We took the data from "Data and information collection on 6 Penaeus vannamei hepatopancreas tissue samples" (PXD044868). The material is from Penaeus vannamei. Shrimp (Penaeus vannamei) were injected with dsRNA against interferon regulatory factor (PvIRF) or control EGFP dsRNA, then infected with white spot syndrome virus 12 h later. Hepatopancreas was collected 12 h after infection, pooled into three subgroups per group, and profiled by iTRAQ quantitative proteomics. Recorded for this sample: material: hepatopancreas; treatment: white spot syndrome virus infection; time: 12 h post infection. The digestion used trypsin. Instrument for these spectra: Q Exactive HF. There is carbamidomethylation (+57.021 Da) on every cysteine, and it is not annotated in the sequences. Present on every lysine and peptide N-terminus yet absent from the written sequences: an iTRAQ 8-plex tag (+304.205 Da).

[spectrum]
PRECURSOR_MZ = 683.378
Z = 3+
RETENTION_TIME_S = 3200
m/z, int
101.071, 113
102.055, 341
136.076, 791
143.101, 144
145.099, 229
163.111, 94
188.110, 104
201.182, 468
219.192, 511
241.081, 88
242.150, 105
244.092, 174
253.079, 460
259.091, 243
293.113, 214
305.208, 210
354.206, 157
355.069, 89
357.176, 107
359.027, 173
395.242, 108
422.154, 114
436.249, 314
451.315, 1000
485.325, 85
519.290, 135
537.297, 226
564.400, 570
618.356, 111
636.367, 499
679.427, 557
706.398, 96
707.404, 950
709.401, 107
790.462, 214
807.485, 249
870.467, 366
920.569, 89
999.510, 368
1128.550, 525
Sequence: MTVAYEELQDLK 99%
Modifications: only the fixed ones | Molecular formula: C77[13C]14H150N20[15N]2O28S | Backbone bonds with an ion: 11 of 11 | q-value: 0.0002 | From protein: Dynein heavy chain, cytoplasmic (C7M84_025389, A0A3R7PSP3) | Species: Penaeus vannamei | Neutral mass: 2047.112 Da
Annotated peaks:
y1 451.315
b4 707.404
imm(Y) 136.076
y2 564.400
y3 679.427
b7 1128.550
b3 636.367
b6 999.510
b5 870.467
imm(E) 102.055
b1 436.249
y4 807.485
EE internal 259.091
b2 537.297
YE internal 293.113
y4-NH3 790.462
QD internal 244.092
b2-H2O 519.290
YEE internal 422.154
imm(Q) 101.071
b3-H2O 618.356
y4-H2O++ 395.242
LQD internal 357.176
LQ internal 242.150
y5 920.569
EE-H2O internal 241.081